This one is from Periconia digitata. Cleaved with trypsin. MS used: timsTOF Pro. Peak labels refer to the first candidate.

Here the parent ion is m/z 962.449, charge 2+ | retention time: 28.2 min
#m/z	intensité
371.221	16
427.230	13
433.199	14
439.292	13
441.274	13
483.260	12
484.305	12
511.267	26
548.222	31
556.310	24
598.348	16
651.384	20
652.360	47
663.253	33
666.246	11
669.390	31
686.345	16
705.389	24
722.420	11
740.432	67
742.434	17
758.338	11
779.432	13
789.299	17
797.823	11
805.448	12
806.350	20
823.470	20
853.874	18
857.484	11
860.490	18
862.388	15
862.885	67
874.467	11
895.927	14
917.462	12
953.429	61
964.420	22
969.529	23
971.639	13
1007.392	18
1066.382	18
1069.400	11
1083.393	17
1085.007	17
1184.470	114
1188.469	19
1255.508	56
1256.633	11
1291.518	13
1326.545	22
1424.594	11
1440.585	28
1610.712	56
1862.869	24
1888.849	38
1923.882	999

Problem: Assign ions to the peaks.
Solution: {"433.199": "y3", "548.222": "y4", "663.253": "y5", "1184.470": "y9", "1255.508": "y10", "1326.545": "y11", "1440.585": "y12", "1610.712": "y14", "862.388": "y15^2", "484.305": "b5", "598.348": "b6", "669.390": "b7", "740.432": "b8", "969.529": "b10", "1066.382": "y8-NH3", "853.874": "y15-NH3^2", "651.384": "b7-H2O", "652.360": "b7-NH3", "722.420": "b8-H2O", "823.470": "b9-H2O", "953.429": "prec-H2O^2", "1923.882": "prec"}

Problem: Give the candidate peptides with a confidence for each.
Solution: {"VTIGLNAATQYEDDEER": 0.99}